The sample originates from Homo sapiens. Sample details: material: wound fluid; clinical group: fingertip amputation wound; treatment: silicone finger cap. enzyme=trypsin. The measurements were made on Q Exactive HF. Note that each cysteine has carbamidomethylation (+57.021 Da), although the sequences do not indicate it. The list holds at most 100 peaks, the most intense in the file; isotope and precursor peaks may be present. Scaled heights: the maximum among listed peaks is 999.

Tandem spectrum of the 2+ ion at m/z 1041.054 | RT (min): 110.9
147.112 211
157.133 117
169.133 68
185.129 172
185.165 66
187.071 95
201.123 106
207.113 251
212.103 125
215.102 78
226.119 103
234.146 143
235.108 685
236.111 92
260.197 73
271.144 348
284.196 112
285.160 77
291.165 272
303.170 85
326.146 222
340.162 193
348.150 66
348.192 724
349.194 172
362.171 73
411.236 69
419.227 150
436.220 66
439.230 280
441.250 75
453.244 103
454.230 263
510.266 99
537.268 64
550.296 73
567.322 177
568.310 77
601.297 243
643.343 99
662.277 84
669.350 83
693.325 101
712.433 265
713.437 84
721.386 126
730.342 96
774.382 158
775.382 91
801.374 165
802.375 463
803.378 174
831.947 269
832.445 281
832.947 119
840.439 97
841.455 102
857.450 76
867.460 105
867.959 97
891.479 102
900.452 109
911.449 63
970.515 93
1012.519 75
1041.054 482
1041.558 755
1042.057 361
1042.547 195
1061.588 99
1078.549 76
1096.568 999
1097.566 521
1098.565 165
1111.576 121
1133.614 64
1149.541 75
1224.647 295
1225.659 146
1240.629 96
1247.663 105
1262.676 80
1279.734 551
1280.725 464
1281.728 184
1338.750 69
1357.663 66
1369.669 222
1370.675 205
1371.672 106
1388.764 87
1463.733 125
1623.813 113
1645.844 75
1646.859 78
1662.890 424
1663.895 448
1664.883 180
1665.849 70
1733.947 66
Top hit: AYLAPNNLKPVVAEFYGSK
Assignment confidence: confident
Molecular formula: C98H149N23O27 | Calculated mass: 2080.0993 Da | Intensity explained: 59% | Cleavages seen: 13 of 18 | Taxon: Homo sapiens | Precursor neutral mass: 2080.093 Da | Peptide ends: one end was not made by the enzyme | Order not shown by the fragments: A1-Y2, P5-L8, P10-V11
Matched peaks: y1 (147.11), internal LA-CO (157.13), internal LA (185.13), a2 (207.11), internal PN (212.10), y2 (234.15), b2 (235.11), b2 M+1 (236.11), y3 (291.17), internal PNN (326.15), b3 (348.19), b3 M+1 (349.19), b4 (419.23), y4-H2O (436.22), internal PNNL (439.23), y4 (454.23), internal PNNLK (567.32), y5 (601.30), internal PVVAEF (643.34), y6 (730.34), y7 (801.37), y15(2+) (831.95), y15(2+) M+1 (832.45), y15(2+) M+2 (832.95), b8-NH3 (840.44), b8 (857.45), y16(2+) (867.46), y16(2+) M+1 (867.96), y8 (900.45), prec(2+) (1041.05), prec(2+) M+1 (1041.56), prec(2+) M+2 (1042.06), y10-H2O (1078.55), y10 (1096.57), y10 M+1 (1097.57), y10 M+2 (1098.57), y11 (1224.65), y11 M+1 (1225.66), y15-NH3 (1645.84), y15-NH3 M+1 (1646.86), y15 (1662.89), y15 M+1 (1663.90), y16 (1733.95)